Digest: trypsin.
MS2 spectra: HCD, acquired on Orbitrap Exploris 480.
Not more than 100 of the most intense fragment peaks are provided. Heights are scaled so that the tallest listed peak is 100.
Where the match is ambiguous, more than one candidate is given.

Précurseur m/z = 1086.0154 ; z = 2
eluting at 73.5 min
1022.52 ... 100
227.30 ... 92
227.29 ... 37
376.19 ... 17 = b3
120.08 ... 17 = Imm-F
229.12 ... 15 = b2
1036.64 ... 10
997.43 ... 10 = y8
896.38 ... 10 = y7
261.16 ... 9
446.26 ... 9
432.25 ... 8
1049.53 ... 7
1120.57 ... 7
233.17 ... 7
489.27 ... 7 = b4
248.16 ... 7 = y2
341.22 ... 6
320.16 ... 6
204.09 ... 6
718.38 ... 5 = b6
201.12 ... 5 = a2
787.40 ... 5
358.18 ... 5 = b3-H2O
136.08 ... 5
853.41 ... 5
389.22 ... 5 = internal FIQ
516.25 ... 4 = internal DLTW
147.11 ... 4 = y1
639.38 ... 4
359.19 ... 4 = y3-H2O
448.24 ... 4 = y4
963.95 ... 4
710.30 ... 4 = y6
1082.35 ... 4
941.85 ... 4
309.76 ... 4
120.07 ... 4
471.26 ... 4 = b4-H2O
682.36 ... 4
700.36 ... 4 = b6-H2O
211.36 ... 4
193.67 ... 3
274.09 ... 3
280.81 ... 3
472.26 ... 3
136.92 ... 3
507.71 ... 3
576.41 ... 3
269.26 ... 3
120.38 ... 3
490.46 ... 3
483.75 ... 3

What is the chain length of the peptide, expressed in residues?
Number of residues: 18.

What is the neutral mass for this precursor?
Evaluating 2 × (m/z − 1.00728) gives 2170.016 Da.

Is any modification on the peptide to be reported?
Yes: oxidation on M13.

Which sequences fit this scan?
EVFIQTLDDLTWM(ox)DAETK [almost certain]

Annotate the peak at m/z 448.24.
Peak m/z 448.24 -> y4: the last 4 residues (AETK), charge 1+.